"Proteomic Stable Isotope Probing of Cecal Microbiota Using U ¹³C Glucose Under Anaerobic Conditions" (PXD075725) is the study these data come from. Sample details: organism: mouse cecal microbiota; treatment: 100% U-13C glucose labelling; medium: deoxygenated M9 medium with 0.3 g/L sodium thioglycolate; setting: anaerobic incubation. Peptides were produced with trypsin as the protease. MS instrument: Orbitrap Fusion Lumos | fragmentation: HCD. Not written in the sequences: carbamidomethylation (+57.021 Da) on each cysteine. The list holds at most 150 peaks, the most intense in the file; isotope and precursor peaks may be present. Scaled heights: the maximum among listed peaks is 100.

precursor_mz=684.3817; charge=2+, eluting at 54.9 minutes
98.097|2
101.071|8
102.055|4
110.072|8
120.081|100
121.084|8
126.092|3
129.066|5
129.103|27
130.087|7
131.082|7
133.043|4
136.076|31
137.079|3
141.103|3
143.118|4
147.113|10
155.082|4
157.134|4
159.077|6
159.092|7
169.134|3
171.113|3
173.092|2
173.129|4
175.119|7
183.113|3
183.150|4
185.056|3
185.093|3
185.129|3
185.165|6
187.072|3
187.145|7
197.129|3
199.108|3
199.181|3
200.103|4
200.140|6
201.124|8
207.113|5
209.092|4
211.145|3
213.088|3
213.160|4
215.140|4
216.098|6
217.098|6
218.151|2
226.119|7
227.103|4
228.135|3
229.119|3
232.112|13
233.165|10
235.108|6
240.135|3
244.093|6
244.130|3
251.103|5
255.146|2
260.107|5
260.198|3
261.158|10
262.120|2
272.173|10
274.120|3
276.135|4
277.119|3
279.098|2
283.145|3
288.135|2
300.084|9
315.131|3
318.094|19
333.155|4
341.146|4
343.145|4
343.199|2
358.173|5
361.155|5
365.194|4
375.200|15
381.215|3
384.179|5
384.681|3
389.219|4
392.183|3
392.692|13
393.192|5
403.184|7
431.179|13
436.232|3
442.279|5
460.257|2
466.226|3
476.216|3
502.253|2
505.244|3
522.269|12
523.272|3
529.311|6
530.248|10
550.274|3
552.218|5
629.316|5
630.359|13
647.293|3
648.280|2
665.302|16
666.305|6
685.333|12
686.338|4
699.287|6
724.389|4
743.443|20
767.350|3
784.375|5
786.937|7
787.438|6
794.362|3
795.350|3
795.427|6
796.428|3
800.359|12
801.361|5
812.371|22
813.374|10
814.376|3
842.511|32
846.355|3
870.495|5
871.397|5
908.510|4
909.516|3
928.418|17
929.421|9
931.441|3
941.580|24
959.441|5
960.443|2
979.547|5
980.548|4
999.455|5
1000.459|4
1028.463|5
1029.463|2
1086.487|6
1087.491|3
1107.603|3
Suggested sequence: IFQAIATIEYAK
Chance of being right: 99%
Monoisotopic mass: 1366.7497 Da | Precursor error: -0.6 ppm | Intensity explained: 27% | Cleavages seen: 8 of 11 | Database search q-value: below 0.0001 | Precursor neutral mass: 1366.749 Da | Stretches of unproven order: I1-F2, T7-E9
Ions assigned: 120.081: imm(F), 136.076: imm(Y), 129.103: y1-H2O, 261.158: b2, 147.113: y1, 233.165: a2, 121.084: imm(F) iso1, 201.124: y2-NH3, 101.071: imm(Q), 130.087: y1-NH3, 795.427: y7, 200.140: y2-H2O, 979.547: y9, 102.055: imm(E), 908.510: y8, 724.389: y6, 980.548: y9 iso1, 389.219: b3, 796.428: y7 iso1, 1107.603: y10, 381.215: y3, 137.079: imm(Y) iso1, 909.516: y8 iso1, 460.257: b4, 218.151: y2